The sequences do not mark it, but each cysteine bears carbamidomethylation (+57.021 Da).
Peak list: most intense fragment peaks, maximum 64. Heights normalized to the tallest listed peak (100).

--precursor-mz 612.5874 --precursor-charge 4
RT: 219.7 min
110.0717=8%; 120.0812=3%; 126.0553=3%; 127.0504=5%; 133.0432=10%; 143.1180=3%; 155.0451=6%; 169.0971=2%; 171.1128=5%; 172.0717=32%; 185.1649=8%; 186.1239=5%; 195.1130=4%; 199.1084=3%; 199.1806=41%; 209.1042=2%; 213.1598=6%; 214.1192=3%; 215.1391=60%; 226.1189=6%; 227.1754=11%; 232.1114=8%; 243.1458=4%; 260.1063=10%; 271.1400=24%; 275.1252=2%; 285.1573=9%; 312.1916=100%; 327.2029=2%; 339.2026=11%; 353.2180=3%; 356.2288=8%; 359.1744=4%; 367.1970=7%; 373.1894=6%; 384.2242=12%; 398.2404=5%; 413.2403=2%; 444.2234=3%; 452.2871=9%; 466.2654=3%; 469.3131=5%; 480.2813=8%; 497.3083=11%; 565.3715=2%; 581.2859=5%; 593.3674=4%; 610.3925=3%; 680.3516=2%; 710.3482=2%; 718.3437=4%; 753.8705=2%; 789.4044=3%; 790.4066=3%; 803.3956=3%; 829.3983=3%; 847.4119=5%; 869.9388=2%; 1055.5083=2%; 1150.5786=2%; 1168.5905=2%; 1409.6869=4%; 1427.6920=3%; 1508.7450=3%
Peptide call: LLGNVLVCVLAHHFGKEFTPPV (90%)
Mods: only the fixed ones | Formula: C115H179N29O28S | Calculated monoisotopic mass: 2446.3195 Da | Share of listed intensity explained: 78% | Bonds covered: 8 of 21 | Source protein: Hemoglobin subunit beta (HBB, P68871) | Protein positions: 106-127 | Order taken from the database: G3-N4, C8-F18, P21-V22
Peak labels: 215.1391 y_2; 312.1916 y_3; 413.2403 y_4; 869.9388 y_15^2; 227.1754 b_2; 398.2404 b_4; 497.3083 b_5; 610.3925 b_6; 480.2813 b_5-NH3; 593.3674 b_6-NH3; 199.1806 a_2; 469.3131 a_5; 143.1180 int(LG-CO); 171.1128 int(LG); 172.0717 int(GN); 185.1649 int(VL-CO); 186.1239 int(GK); 195.1130 int(PP); 199.1084 int(TP); 209.1042 int(AH); 213.1598 int(VL); 214.1192 int(NV); 232.1114 int(VC-CO); 260.1063 int(VC); 271.1400 int(GNV); 275.1252 int(HH); 285.1573 int(LGN); 327.2029 int(NVL); 359.1744 int(VCV); 373.1894 int(LVC); 384.2242 int(LGNV); 110.0717 immonium H; 120.0812 immonium F; 133.0432 immonium C(cam)

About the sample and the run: This one is from Homo sapiens. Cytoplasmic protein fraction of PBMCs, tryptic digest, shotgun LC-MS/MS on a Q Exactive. Sample details: material: peripheral blood mononuclear cells; treatment: inflammatory stimulation plus dexamethasone; extract: cytoplasmic proteins. Fragmentation was carried out by HCD.